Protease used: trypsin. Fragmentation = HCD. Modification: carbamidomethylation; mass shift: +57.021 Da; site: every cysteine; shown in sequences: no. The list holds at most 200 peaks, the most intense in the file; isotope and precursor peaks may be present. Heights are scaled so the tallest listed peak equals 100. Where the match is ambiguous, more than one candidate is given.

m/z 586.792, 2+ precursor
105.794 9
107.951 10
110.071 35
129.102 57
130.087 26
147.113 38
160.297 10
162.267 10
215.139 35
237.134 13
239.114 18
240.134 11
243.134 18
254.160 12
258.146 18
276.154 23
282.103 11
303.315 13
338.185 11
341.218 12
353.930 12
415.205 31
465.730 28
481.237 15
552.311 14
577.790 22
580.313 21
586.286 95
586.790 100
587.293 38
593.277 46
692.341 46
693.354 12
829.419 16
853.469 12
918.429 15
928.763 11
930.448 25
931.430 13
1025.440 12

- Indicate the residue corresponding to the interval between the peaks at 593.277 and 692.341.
  Gap: 99.064 | Match: valine (V) | Residue mass: 99.068

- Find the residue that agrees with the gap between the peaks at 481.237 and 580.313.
  The spacing of 99.076 matches valine (V), whose residue mass is 99.068.

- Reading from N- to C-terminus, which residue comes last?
  K, lysine.

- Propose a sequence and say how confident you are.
  LETHVSTEEK
Conf.: secure

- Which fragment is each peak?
  147.113 [y1] | 276.154 [y2] | 593.277 [y5] | 692.341 [y6] | 829.419 [y7] | 415.205 [y7++] | 930.448 [y8] | 465.730 [y8++] | 243.134 [b2] | 481.237 [b4] | 580.313 [b5] | 129.102 [y1-H2O] | 130.087 [y1-NH3] | 258.146 [y2-H2O] | 215.139 [a2] | 552.311 [a5] | 577.790 [p-H2O++] | 586.790 [p++] | 237.134 [int. HV] | 239.114 [int. TH] | 338.185 [int. THV] | 110.071 [immonium H] | 587.293 [p++ iso1]

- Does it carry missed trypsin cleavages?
  No missed cleavages.

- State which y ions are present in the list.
  y1, y2, y5, y6, y7 and y8.